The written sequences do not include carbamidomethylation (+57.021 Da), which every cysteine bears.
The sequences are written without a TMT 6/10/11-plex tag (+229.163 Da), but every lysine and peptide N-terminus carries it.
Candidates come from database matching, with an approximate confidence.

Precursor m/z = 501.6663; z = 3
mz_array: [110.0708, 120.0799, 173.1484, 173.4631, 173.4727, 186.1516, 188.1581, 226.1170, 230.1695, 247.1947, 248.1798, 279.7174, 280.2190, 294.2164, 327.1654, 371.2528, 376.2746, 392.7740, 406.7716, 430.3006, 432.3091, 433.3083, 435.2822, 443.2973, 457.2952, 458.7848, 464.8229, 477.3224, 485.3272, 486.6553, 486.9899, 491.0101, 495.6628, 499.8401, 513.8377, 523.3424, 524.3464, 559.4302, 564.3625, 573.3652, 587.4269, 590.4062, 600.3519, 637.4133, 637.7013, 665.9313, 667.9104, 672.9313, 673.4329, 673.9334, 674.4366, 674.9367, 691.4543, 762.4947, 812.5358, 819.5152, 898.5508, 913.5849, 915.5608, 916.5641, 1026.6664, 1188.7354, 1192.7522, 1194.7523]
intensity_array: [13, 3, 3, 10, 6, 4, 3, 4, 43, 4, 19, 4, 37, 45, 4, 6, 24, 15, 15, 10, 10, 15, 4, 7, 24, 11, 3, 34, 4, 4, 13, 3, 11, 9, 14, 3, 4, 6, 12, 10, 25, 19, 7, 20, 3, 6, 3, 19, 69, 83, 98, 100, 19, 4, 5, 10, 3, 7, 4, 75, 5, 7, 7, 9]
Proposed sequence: KPGATITK
Estimated confidence: high, 99%
Modified residues: only the fixed ones; Chemical formula: C60[13C]12H126N13[15N]3O17; Calculated monoisotopic mass: 1501.9800 Da; Mass error: -2.0 ppm; Explained intensity: 39%; Bonds covered: 7 of 7; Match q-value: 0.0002; Source protein: Ribosomal protein/NADH dehydrogenase domain-containing protein (CTHT_0008640, G0S040); Protein positions: 88-95; Organism: Chaetomium thermophilum
Identified fragments: y1 (376.27), y2 (477.32), y3 (590.41), y4 (691.45), y5 (762.49), y6 (819.52), y7 (916.56), y7²⁺ (458.78), b1 (587.43), b1²⁺ (294.22), b3²⁺ (371.25), b4 (812.54), b4²⁺ (406.77), b5 (913.58), b5²⁺ (457.30), b6 (1026.67), b6²⁺ (513.84), b7²⁺ (564.36), y7-H2O (898.55), a1 (559.43), p-H2O³⁺ (495.66), internal-PGA (226.12), internal-PGAT (327.17), intact tag (230.17)

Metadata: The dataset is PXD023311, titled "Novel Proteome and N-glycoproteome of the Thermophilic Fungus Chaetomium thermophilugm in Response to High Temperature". The sample is from Thermochaetoides thermophila. Digestion was done with trypsin. The peptide ions were fragmented by HCD; the mass spectrometer was Q Exactive Plus.